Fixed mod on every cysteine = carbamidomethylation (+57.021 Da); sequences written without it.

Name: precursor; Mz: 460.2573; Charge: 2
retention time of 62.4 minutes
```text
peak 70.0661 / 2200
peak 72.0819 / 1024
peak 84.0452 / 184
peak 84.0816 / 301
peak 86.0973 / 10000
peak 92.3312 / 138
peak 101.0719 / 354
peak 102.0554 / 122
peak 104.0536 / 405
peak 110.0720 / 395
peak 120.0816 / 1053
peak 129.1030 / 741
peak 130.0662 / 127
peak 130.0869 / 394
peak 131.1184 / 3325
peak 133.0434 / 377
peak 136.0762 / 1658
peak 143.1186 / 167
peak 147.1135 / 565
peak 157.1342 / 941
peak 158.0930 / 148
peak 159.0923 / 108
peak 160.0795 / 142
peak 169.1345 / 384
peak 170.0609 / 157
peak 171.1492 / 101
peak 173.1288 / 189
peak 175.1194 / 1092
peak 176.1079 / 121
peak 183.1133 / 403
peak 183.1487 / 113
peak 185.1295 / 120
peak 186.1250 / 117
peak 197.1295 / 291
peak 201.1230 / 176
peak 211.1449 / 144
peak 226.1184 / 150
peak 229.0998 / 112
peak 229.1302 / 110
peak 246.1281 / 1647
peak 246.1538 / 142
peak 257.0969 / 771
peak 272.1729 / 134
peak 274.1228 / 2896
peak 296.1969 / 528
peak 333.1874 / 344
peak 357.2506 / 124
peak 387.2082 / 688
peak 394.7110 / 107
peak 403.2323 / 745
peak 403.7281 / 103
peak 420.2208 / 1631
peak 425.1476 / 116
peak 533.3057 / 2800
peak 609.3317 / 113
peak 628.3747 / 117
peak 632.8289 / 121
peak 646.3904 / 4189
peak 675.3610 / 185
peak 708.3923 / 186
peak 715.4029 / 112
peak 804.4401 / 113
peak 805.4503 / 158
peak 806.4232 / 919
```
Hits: {"LCLLSSAR": "confident, 99%"}
Precursor mass error: +4.7 ppm
Explained intensity: 59%
Cleavages seen: 7 of 7
Organism: Mus musculus
Order not fixed by the main ion series: none
Fragment assignments:
- 86.0973: imm L/I
- 133.0434: imm C(cam)
- 158.0930: y1-NH3
- 173.1288: LS-CO internal
- 175.1194: y1
- 183.1133: LS-H2O internal
- 201.1230: LS internal
- 229.1302: y2-NH3
- 246.1281: a2
- 246.1538: y2
- 274.1228: b2
- 333.1874: y3
- 387.2082: b3
- 394.7110: y7-H2O++
- 420.2208: y4
- 533.3057: y5
- 628.3747: y6-H2O
- 646.3904: y6
- 806.4232: y7

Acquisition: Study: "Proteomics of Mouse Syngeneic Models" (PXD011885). The analysed material came from Mus musculus. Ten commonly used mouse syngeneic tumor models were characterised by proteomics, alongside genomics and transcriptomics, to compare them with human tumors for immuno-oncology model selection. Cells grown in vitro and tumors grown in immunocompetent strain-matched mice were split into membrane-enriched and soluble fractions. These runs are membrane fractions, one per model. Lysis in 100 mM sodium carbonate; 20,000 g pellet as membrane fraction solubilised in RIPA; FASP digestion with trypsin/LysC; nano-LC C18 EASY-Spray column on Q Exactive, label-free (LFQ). Proteins were digested with trypsin. Peptides were fragmented with HCD and the spectra were recorded on Q Exactive.